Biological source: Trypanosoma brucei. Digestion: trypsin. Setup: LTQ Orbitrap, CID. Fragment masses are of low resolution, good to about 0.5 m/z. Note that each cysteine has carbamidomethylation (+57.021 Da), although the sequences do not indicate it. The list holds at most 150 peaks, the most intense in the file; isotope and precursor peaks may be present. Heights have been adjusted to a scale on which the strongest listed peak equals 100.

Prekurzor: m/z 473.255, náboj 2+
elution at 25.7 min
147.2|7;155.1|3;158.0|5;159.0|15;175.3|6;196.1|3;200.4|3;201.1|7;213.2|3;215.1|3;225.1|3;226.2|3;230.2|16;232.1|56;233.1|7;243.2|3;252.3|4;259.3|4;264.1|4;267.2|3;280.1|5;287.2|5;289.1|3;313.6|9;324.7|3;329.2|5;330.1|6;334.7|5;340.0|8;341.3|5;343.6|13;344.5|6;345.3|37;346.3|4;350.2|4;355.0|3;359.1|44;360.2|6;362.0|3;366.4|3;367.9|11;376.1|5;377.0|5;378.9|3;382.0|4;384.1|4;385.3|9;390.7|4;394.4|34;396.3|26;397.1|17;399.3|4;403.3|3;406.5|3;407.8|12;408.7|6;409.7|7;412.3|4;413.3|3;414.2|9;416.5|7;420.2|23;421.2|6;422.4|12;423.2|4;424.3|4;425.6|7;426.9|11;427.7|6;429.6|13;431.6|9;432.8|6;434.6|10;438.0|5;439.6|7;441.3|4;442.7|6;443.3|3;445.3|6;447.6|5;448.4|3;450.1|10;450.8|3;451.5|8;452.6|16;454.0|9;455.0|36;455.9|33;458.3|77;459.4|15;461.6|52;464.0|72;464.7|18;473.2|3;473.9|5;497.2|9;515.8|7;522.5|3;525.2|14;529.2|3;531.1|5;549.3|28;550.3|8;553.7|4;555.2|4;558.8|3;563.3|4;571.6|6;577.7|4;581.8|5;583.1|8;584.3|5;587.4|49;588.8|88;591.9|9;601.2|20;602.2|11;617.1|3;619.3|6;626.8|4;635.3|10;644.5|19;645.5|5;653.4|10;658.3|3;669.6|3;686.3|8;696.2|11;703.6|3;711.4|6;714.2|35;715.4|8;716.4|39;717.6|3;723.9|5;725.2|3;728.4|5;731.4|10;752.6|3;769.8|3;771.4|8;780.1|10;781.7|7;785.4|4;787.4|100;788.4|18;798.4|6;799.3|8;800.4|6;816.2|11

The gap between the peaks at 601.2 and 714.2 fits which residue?
gap=113.0; residue=leucine or isoleucine (L/I); residue mass=113.1

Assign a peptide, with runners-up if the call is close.
SAAEELLGR, 99%

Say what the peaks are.
159.0 b2 | 232.1 y2 | 345.3 y3 | 359.1 b4 | 360.2 b4 isotope | 394.4 y7 2+ | 458.3 y4 | 459.4 y4 isotope | 464.0 precursor-H2O 2+ | 587.4 y5 | 601.2 b6 | 602.2 b6 isotope | 696.2 b7-H2O | 714.2 b7 | 716.4 y6 | 717.6 y6 isotope | 771.4 b8 | 787.4 y7 | 788.4 y7 isotope

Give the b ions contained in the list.
b2, b4, b6, b7 and b8.

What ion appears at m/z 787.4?
m/z 787.4 is due to y7, that is, the last 7 residues (AEELLGR), charge 1+.

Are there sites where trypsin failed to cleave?
None.